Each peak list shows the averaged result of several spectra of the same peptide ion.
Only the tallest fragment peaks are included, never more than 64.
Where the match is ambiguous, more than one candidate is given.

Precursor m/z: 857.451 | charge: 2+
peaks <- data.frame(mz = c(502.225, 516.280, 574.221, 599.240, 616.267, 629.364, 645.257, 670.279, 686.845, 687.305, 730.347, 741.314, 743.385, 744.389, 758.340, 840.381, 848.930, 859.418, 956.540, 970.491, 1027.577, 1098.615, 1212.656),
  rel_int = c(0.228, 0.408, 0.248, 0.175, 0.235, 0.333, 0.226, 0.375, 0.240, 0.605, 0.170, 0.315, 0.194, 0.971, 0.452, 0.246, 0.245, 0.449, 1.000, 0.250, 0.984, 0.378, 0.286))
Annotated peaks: {"y6": 516.280, "y7 +L": 629.364, "y8 +D": 744.389, "y10 +VI": 956.540, "y11 +A": 1027.577, "y12 +A": 1098.615, "y13 +N": 1212.656, "y14++ +C(+57.02)": 686.845, "y15++ +I": 743.385, "b4": 502.225, "b5 +N": 616.267, "b6 +A": 687.305, "b7 +A": 758.340, "b9 +VI": 970.491, "b5-NH3": 599.240, "b6-NH3": 670.279, "b7-NH3": 741.314, "b8-NH3": 840.381, "a7": 730.347, "p-NH3++": 848.930}
Sequence: LDIC(+57.02)NAAVIDLGAAAAR
Confidence: almost certain
PTMs: carbamidomethylation on C4; Elemental formula: C72H124N22O24S; Calculated monoisotopic mass: 1712.8880 Da; Explained intensity: 90%; Stretches of unproven order: L1-D2, V8-I9, G12-R17

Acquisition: The sample was sourced from Zea mays. The peptide ions were fragmented by CID.